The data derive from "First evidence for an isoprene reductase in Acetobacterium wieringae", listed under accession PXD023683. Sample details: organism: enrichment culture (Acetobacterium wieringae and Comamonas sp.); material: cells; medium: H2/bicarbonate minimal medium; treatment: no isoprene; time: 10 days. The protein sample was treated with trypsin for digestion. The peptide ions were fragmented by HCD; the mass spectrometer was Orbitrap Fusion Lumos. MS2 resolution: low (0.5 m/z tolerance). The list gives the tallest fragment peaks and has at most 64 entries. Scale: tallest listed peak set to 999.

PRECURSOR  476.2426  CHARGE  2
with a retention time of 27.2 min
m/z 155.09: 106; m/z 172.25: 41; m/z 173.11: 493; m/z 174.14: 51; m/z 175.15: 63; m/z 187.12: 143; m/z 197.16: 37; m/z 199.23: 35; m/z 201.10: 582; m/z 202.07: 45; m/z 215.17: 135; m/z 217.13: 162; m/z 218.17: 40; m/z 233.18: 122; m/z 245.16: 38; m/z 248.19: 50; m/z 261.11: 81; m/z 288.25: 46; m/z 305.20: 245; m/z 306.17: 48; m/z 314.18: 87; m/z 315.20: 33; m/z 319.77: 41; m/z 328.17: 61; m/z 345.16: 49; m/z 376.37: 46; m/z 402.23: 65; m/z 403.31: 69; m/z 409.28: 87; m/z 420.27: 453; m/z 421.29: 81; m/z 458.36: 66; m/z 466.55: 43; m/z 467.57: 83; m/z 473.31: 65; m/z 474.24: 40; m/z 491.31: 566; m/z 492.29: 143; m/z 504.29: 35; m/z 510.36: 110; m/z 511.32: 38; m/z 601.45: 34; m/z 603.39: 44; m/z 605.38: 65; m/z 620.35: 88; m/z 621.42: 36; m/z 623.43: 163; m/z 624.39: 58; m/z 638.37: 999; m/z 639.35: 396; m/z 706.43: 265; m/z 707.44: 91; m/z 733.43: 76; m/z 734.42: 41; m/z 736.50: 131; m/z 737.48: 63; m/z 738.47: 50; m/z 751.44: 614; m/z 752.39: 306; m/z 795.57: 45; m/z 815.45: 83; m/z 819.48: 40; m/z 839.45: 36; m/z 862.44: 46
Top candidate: AEIFAN(deam)GTK (prob. 0.98)
Precursor error: -0.3 ppm
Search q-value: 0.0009
Observed mass: 950.471 Da
Stretches of unproven order: A1-E2, T8-K9
Assigned peaks: 248.19 [y2] | 305.20 [y3] | 420.27 [y4] | 491.31 [y5] | 638.37 [y6] | 319.77 [y6 2+] | 751.44 [y7] | 201.10 [b2] | 314.18 [b3] | 288.25 [y3-NH3] | 402.23 [y4-H2O] | 473.31 [y5-H2O] | 620.35 [y6-H2O] | 733.43 [y7-H2O] | 862.44 [y8-H2O] | 173.11 [a2] | 504.29 [a5] | 467.57 [precursor-H2O 2+] | 421.29 [y4 isotope] | 492.29 [y5 isotope] | 639.35 [y6 isotope] | 752.39 [y7 isotope]